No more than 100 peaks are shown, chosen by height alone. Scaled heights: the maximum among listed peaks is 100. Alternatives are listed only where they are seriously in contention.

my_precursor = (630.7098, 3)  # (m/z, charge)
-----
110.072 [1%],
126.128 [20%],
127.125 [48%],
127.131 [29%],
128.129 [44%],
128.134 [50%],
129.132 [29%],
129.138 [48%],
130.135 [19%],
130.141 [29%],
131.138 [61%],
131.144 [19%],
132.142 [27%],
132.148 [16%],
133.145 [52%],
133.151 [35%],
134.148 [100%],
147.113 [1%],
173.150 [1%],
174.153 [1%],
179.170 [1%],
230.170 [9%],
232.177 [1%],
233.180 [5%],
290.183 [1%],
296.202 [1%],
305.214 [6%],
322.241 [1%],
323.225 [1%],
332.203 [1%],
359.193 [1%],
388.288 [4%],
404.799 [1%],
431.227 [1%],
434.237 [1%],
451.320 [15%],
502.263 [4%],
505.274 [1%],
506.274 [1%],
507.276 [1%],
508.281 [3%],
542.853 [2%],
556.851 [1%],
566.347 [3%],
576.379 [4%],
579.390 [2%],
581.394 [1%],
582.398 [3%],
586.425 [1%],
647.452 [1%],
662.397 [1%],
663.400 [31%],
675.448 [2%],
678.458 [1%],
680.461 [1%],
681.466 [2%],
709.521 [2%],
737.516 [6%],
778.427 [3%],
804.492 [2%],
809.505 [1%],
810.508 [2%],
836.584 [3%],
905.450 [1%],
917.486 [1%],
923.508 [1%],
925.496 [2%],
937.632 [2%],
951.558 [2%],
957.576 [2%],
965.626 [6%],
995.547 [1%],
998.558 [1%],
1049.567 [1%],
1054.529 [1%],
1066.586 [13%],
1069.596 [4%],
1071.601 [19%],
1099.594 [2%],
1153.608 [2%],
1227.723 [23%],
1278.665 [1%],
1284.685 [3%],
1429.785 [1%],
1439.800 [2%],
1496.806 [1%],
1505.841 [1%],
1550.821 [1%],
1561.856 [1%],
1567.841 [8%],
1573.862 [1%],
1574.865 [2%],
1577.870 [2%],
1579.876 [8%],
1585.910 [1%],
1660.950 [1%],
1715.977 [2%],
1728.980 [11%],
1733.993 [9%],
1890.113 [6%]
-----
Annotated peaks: y1 +K(tmtpro) at 451.32, y2 +D at 566.35, y3 +P at 663.40, y3^2 at 332.20, y4 +D at 778.43, y5 +F at 925.50, y6 +E at 1054.53, y7 +V at 1153.61, b1 +(tmtpro)-K(tmtpro) at 737.52, b2 +V at 836.58, b3 +E at 965.63, b4^2 +F at 556.85, b5 +D at 1227.72, b7 +PD at 1439.80, a1 at 709.52, a3 at 937.63, p at 1890.11, cleaved tag at 305.21, tag reporter at 126.13, tag reporter at 127.13, tag reporter at 127.13, tag reporter at 128.13, tag reporter at 128.13, tag reporter at 129.13, tag reporter at 129.14, tag reporter at 130.14, tag reporter at 130.14, tag reporter at 131.14, tag reporter at 131.14, tag reporter at 132.14, tag reporter at 132.15, tag reporter at 133.15, tag reporter at 133.15, tag reporter at 134.15
Top hit: (tmtpro)-K(tmtpro)VEFDPDK(tmtpro) (99%)
Mass error: -0.2 ppm
Bonds covered: 7 of 7
Source protein: Alpha-2-macroglobulin-like protein 1 (LOC103063139, A0A9F5J6T7)
Location: 1372-1379
Taxon: Python bivittatus

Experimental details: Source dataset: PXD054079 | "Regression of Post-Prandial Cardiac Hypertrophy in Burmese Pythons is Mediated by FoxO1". The sample was obtained from Python bivittatus. Digestion: trypsin. Instrument of acquisition: Q Exactive HF-X. Fragment m/z values are singly charged equivalents where a charge could be assigned, and as recorded otherwise.